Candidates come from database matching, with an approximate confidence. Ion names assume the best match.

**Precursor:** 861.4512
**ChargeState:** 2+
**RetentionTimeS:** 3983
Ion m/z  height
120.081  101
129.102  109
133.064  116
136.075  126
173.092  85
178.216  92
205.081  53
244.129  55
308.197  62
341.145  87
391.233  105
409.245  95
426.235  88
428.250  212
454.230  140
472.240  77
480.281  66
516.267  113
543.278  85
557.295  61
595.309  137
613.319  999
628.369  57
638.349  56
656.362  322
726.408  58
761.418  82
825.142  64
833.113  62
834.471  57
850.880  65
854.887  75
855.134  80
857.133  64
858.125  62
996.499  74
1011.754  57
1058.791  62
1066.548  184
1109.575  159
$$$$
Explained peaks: 205.081 = y2 +AD; 516.267 = y5 +PLT; 613.319 = y6 +P; 726.408 = y7 +L; 1066.548 = y10 +PEN; 472.240 = b4; 543.278 = b5 +A; 656.362 = b6 +I; 996.499 = b9 +PEN; 1109.575 = b10 +L; 595.309 = y6-H2O; 454.230 = b4-H2O; 638.349 = b6-H2O; 628.369 = a6; 173.092 = internal TA; 244.129 = internal KD; 308.197 = internal LPP; 341.145 = internal PEN; 409.245 = internal PPLT; 428.250 = internal KDAI; 480.281 = internal PPLTA
Assignment: VEKDAIPENLPPLTAD
Match confidence: fairly high
Alternatives: none found
Elemental formula: C76H124N18O27 | Monoisotopic mass: 1720.8883 Da | Matched intensity: 68% | Cleavages seen: 7 of 15 | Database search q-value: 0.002 | Protein match: Albumin (ALB, P02769) | Taxon: Bos taurus | Order not fixed by the main ion series: V1-D4, P7-N9, P12-T14, A15-D16

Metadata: Species of origin: Homo sapiens. Sample details: extract: HLA-I bound peptides (immunoprecipitation). The peptides were analyzed without enzymatic digestion. Spectra were acquired by HCD fragmentation; the instrument was Orbitrap Fusion Lumos.